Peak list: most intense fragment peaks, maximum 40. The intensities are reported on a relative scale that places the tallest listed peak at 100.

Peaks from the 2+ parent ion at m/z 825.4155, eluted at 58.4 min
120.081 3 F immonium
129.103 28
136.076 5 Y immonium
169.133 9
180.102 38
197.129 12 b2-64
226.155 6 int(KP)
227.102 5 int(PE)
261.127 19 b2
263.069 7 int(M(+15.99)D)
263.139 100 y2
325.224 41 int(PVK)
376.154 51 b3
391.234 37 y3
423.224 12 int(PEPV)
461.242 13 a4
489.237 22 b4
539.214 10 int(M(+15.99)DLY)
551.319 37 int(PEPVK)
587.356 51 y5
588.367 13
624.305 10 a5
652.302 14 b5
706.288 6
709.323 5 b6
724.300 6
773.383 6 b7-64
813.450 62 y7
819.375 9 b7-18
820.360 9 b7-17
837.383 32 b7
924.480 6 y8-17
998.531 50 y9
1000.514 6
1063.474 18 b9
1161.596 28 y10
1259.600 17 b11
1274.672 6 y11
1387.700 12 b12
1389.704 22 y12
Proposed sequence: IM(+15.99)DLYGQPEPVKPF (confidence 99%)
Modifications: oxidation on M2
Elemental formula: C77H116N16O22S
Intensity explained: 87%
Protein match: Interleukin-36 gamma (IL36G, Q9NZH8)
Observed mass: 1648.816 Da
Order not fixed by the main ion series: I1-M2, P8-E9, P10-V11, P13-F14

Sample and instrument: This sample is of Homo sapiens origin. Frag. method: HCD.